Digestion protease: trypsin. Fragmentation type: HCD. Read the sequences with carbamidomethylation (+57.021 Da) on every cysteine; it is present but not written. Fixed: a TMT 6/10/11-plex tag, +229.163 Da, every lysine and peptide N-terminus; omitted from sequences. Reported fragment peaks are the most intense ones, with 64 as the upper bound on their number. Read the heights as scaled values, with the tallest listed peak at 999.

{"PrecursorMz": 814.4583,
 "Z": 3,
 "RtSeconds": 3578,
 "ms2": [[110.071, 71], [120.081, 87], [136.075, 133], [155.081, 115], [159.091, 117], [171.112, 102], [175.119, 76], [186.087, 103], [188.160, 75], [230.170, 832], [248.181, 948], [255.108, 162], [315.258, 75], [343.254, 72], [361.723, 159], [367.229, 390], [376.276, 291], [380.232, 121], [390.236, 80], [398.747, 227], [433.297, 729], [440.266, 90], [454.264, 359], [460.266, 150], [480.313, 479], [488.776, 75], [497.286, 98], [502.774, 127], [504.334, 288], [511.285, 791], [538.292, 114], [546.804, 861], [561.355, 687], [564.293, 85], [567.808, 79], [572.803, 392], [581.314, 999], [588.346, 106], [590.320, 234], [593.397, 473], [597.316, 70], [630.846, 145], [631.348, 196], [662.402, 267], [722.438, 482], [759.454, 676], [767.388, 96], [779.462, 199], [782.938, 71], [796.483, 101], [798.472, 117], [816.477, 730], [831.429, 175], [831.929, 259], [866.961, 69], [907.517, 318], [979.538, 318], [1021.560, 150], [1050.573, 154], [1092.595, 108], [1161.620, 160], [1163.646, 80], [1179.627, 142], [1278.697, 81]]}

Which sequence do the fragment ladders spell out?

The precursor's neutral mass is 2440.353 Da, given m/z 814.4583 and charge 3+.

For the y series, read from the C-terminus and start from water plus a proton (19.018):
y1 376.276: +357.258 = K(+229.16)
y2 433.297: +57.021 = G
y3 504.334: +71.037 = A
y4 561.355: +57.021 = G
y5 662.402: +101.047 = T
y6 759.454: +97.052 = P
y7 816.477: +57.023 = G
y8 979.538: +163.061 = Y
y9 1050.573: +71.035 = A
Mass difference, last y ion to MH+: 1390.79 = a gap (residues unknown)

From the N-terminus, the b series, with one proton (1.007) as its origin:
b1 367.229: +366.222 = H with the terminal +229.16
b2 480.313: +113.084 = L/I
b3 593.397: +113.084 = L/I
b4 722.438: +129.041 = E
b5 779.462: +57.024 = G
b6 907.517: +128.055 = Q
b7 1021.560: +114.043 = N
b8 1092.595: +71.035 = A
b9 1179.627: +87.032 = S
b10 1278.697: +99.070 = V

Across the two ladders, b 1278.697 to the complement of y 1050.573: 113.10 = L/I

The assignment is HLLEGQNASVLAYGPTGAGK, and calculation gives its mass as 2440.348 Da. Caveat: nothing in these steps tells L from I.

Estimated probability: 0.99
What each peak is: {"b9-18^2": 581.314, "b8^2": 546.804, "cleaved tag": 230.170, "b7^2": 511.285, "y7": 816.477, "y2": 433.297, "y4": 561.355, "y6": 759.454, "b4": 722.438, "b2": 480.313, "b3": 593.397, "b1": 367.229, "b6^2": 454.264, "b6": 907.517, "y8": 979.538, "y1": 376.276, "y3": 504.334, "y5": 662.402, "b9^2": 590.320, "b5": 779.462, "b10-18^2 M+1": 631.348, "b9-18": 1161.620, "b4^2": 361.723, "y9": 1050.573, "b7": 1021.560, "b10-18^2": 630.846, "b9": 1179.627, "immonium Y": 136.075, "b7-17^2": 502.774, "y6^2": 380.232, "y7-18": 798.472, "int(GP)": 155.081, "b8-17^2": 538.292, "b8": 1092.595, "int(GQ)": 186.087, "b10": 1278.697, "b5^2": 390.236, "immonium H": 110.071}